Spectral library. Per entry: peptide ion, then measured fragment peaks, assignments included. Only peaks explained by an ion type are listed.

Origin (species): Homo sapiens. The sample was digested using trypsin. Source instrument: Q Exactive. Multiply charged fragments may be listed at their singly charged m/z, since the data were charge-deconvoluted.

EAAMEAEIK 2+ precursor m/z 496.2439
147.112, 0.295 [y1]
173.092, 0.346 [a2]
183.075, 0.184 [b2-H2O]
201.086, 0.286 [b2]
254.112, 0.099 [b3-H2O]
260.195, 0.380 [y2]
330.128, 0.078 [int EAE]
332.127, 0.113 [int AME]
371.233, 0.067 [y3-H2O]
389.239, 0.085 [y3]
460.276, 0.335 [y4]
571.303, 0.102 [y5-H2O]
589.319, 1.000 [y5]
720.351, 0.683 [y6]
791.397, 0.602 [y7]
Probability correct: 99%

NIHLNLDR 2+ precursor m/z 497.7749
158.092, 0.013 [y1-NH3]
175.118, 0.151 [y1]
200.139, 0.238 [a2]
223.155, 0.096 [int IH-CO]
228.134, 0.022 [b2]
251.149, 0.128 [int IH]
347.181, 0.082 [b3-H2O]
348.165, 0.015 [b3-NH3]
365.192, 0.085 [b3]
403.233, 0.012 [y3]
440.750, 0.023 [y7(2+)]
517.270, 0.214 [y4]
630.356, 0.417 [y5]
767.413, 1.000 [y6]
994.534, 0.198 [precursor]
Probability correct: 99%